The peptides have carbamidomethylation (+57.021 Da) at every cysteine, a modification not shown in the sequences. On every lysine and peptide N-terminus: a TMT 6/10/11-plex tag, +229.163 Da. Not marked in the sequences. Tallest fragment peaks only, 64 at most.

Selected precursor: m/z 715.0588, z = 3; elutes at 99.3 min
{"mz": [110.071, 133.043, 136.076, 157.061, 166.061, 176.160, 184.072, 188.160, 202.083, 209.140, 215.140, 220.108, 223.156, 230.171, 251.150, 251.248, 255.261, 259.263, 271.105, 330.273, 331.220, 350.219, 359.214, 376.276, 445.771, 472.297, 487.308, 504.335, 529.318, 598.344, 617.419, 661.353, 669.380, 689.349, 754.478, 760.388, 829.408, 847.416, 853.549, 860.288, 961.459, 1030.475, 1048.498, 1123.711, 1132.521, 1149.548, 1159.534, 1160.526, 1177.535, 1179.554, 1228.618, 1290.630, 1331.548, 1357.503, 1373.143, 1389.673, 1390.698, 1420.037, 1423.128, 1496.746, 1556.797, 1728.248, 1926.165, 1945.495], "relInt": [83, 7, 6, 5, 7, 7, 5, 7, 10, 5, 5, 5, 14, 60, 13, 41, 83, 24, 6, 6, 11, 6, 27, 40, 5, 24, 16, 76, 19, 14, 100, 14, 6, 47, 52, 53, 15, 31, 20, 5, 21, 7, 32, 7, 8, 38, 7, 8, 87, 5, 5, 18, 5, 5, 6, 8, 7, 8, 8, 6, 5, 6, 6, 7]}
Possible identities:
  ELGCASNSEIVHLQK (99%)
Share of listed intensity explained: 73%
Precursor neutral mass: 2142.155 Da
Specificity: one end was not made by the enzyme
Residues the ladder does not order: none
Matched peaks: 110.071 immonium H, 133.043 immonium C(cam), 184.072 int. SN-H2O, 202.083 int. SN, 223.156 int. HL-CO, 230.171 cleaved tag, 251.150 int. HL, 331.220 a_1, 350.219 int. IVH, 359.214 b_1, 376.276 y_1, 472.297 b_2, 487.308 y_2-NH3, 504.335 y_2, 529.318 b_3, 617.419 y_3, 661.353 a_4, 689.349 b_4, 754.478 y_4, 760.388 b_5, 829.408 b_6-H2O, 847.416 b_6, 853.549 y_5, 961.459 b_7, 1030.475 b_8-H2O, 1048.498 b_8, 1149.548 a_9, 1159.534 b_9-H2O, 1177.535 b_9, 1290.630 b_10

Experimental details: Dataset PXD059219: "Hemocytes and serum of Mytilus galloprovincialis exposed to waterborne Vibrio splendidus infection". Material from Mytilus galloprovincialis was analysed. Enzyme: trypsin. Mass spectrometer used: LTQ Orbitrap Elite.